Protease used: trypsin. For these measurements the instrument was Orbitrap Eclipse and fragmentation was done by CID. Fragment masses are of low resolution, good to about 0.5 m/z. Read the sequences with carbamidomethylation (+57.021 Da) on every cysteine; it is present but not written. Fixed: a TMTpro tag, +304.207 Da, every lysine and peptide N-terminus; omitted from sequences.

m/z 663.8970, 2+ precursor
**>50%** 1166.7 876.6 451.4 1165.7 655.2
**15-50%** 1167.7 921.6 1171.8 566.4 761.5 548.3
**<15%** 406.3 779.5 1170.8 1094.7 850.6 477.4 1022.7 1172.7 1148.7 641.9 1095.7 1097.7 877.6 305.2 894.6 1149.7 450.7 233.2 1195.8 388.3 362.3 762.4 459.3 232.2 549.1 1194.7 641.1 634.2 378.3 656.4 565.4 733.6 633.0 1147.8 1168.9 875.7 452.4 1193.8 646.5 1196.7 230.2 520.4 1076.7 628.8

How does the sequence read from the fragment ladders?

The precursor has m/z 663.8970 and charge 2+, which gives a neutral mass of 1325.779 Da.

y ladder as read from the C-terminus, with water plus a proton (19.018) as the base:
y1 451.4: +432.4 = K(+304.21)
y2 566.4: +115.0 = D
y4 779.5: +213.1 = possibly G + R, or N + V
y5 850.6: +71.1 = A
y6 921.6: +71.0 = A
Intact peptide (MH+) less the final y ion: 405.2 = T with the terminal +304.21

Reading from the N-terminal end, the b series starts at a proton (1.007):
b1 406.3: +405.3 = T with the terminal +304.21
b2 477.4: +71.1 = A
b3 548.3: +70.9 = A
b5 761.5: +213.2 = possibly G + R, or N + V
b6 876.6: +115.1 = D
Step from the final b ion to the whole peptide (MH+ - H2O): 432.2 = K(+304.21)

Reading, N- to C-terminus: TAA[213.2]DK (unresolved stretches are given as masses).

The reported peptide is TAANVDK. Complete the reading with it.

NV accounts for the 213.2 gap (calc. 213.111).
Its calculated mass is 1325.780 Da, and the precursor gives 1325.779.

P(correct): 90%
Ions assigned: 406.3 = b1; 451.4 = y1; 452.4 = y1 M+1; 459.3 = b2-H2O; 477.4 = b2; 548.3 = b3; 549.1 = b3 M+1; 566.4 = y2; 655.2 = precursor-H2O²⁺; 761.5 = b5; 762.4 = b5 M+1; 779.5 = y4; 850.6 = y5; 876.6 = b6; 877.6 = b6 M+1; 921.6 = y6